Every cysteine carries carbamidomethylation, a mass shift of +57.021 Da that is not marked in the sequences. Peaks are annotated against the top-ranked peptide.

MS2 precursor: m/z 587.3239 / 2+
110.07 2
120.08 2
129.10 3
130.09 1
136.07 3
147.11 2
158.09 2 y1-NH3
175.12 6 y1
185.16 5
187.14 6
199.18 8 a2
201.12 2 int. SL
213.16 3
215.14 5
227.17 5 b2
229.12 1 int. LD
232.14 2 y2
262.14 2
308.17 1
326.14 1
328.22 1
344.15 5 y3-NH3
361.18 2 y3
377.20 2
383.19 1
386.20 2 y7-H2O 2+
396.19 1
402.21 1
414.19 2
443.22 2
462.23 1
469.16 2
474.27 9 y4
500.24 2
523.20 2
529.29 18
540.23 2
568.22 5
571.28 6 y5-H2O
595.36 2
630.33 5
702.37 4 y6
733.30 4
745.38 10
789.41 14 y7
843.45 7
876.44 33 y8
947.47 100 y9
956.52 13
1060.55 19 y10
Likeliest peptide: ILASSLDLEGR [very strong]
Chemical formula: C50H88N14O18
Calculated monoisotopic mass: 1172.6401 Da
Intensity explained: 64%
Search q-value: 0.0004

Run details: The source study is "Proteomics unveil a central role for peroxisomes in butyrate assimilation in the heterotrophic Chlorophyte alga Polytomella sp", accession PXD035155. Organism: Polytomella sp. SAG 198.80. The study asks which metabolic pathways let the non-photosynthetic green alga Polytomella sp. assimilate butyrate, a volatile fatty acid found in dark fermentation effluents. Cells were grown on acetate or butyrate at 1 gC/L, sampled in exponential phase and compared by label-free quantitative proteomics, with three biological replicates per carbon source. Experimental condition: strain: SAG 198.80; material: cells; medium: HAP medium with acetate (1 gC/L); time: exponential growth phase. The digestion used trypsin. Note that the instrument was Q Exactive HF.